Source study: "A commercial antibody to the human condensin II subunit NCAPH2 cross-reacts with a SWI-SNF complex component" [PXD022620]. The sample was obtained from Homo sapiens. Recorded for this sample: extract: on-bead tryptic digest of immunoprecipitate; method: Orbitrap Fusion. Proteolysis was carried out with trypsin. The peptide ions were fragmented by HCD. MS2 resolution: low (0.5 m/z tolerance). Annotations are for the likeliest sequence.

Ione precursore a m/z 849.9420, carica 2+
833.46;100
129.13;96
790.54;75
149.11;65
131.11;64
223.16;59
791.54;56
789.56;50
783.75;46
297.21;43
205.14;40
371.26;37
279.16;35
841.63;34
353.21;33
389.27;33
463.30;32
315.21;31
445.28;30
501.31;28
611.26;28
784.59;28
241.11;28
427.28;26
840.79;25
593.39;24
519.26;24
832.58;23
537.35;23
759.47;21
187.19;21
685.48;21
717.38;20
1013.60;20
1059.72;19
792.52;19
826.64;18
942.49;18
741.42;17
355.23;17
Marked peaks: 942.49 (y8), 1013.60 (y9), 355.23 (b3), 129.13 (y1-H2O), 840.79 (parent-H2O++)
Peptide call: KLIETTANMNSSYVK
Estimated confidence: strong, 90%
Elemental formula: C73H123N19O25S | Error: +2.1 ppm | Matched intensity: 12% | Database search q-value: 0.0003 | Protein match: Transcriptional regulator ATRX (ATRX, P46100) | Protein positions: 358-372 | Precursor neutral mass: 1697.869 Da | Residues the ladder does not order: K1-I3, E4-T6, N8-K15